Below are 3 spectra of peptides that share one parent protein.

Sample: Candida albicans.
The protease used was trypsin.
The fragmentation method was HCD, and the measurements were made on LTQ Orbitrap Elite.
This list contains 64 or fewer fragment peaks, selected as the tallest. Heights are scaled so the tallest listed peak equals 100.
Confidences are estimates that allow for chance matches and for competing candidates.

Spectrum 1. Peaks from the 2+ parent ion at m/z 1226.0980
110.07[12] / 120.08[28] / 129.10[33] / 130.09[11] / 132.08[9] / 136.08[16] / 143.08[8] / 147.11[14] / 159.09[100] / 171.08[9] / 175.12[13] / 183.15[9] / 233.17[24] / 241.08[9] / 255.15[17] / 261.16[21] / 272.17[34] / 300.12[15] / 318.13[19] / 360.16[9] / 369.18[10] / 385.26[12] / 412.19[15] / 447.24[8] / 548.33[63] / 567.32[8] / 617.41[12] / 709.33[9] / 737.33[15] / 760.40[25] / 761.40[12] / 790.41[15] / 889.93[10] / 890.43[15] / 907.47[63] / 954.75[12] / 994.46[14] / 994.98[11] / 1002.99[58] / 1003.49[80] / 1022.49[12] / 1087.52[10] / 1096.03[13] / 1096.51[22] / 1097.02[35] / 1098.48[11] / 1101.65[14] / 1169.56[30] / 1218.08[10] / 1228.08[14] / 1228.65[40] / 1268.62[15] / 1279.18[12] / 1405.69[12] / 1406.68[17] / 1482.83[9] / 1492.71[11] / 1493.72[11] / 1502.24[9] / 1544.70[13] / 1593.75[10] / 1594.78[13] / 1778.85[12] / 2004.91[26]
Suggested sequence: IFWPEGQTSHVFDFPDYIPR
Confidence: 99%
Peaks accounted for: 110.07 H immonium | 120.08 F immonium | 136.08 Y immonium | 159.09 W immonium | 175.12 y1 | 233.17 a2 | 255.15 y2-NH3 | 261.16 b2 | 272.17 y2 | 385.26 y3 | 412.19 internal PEGQ | 447.24 b3 | 548.33 y4 | 760.40 y6 | 889.93 y15 2+ | 890.43 y7-NH3 | 907.47 y7 | 994.46 y17-NH3 2+ | 1002.99 y17 2+ | 1003.49 y17 2+ iso1 | 1022.49 y8 | 1087.52 y18-NH3 2+ | 1096.03 y18 2+ | 1169.56 y9 | 1268.62 y10 | 1405.69 y11 | 1492.71 y12 | 1493.72 y12 iso1 | 1544.70 b13 | 1593.75 y13 | 1778.85 y15 | 2004.91 y17

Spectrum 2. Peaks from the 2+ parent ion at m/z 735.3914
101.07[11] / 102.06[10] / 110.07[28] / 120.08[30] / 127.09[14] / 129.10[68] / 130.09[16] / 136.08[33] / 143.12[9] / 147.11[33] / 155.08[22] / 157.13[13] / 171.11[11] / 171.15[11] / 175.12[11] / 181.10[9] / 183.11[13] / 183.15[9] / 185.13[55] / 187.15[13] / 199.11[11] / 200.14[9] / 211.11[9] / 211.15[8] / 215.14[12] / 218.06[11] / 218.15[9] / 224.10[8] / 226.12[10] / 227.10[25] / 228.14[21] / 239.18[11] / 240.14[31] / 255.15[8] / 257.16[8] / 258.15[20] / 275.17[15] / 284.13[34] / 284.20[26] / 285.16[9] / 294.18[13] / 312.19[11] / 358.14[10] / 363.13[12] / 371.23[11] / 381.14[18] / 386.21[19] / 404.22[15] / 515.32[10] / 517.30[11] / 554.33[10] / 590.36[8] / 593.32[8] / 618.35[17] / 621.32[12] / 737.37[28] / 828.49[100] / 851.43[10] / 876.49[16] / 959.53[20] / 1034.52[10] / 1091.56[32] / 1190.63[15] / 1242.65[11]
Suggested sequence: LNGPEMPLTIEQK
Confidence: 99%
Peaks accounted for: 101.07 Q immonium | 102.06 E immonium | 129.10 y1-H2O | 130.09 y1-NH3 | 147.11 y1 | 200.14 a2 | 211.11 b2-NH3 | 228.14 b2 | 257.16 a3 | 258.15 y2-NH3 | 275.17 y2 | 284.13 internal GPE | 285.16 b3 | 294.18 internal PLT-H2O | 312.19 internal PLT | 358.14 internal PEM | 386.21 y3-H2O | 404.22 y3 | 517.30 y4 | 593.32 y10 2+ | 618.35 y5 | 828.49 y7 | 959.53 y8 | 1242.65 y11

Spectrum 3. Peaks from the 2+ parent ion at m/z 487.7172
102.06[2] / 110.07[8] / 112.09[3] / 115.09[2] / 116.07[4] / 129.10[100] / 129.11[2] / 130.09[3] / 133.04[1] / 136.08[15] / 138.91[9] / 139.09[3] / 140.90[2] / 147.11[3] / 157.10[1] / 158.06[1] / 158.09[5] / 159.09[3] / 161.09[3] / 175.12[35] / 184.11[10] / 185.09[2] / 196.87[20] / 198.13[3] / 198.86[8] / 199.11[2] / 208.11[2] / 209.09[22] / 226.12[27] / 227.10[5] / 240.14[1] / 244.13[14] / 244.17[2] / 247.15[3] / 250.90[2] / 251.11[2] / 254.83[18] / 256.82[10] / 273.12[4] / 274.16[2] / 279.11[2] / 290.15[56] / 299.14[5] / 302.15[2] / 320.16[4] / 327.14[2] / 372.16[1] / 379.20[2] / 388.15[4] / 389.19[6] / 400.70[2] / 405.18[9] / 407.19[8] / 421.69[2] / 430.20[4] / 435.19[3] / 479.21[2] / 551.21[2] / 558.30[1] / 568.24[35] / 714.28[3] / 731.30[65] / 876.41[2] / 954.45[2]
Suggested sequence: DKYYDDR
Confidence: 99%
Peaks accounted for: 112.09 R-NH3 immonium | 136.08 Y immonium | 158.09 y1-NH3 | 175.12 y1 | 226.12 b2-H2O | 227.10 b2-NH3 | 244.13 b2 | 273.12 y2-NH3 | 290.15 y2 | 299.14 internal YY-CO | 327.14 internal YY | 379.20 a3 | 388.15 y3-NH3 | 389.19 b3-H2O | 405.18 y3 | 407.19 b3 | 421.69 y6-NH3 2+ | 430.20 y6 2+ | 551.21 y4-NH3 | 568.24 y4 | 714.28 y5-NH3 | 731.30 y5

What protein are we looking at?
Mitochondrial 54S ribosomal protein YmL40 (MRPL40, Q5A6S0).

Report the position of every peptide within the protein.
IFWPEGQTSHVFDFPDYIPR (102-121), DKYYDDR (149-155), LNGPEMPLTIEQK (236-248).

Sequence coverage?
Coverage 12% (40/338 residues).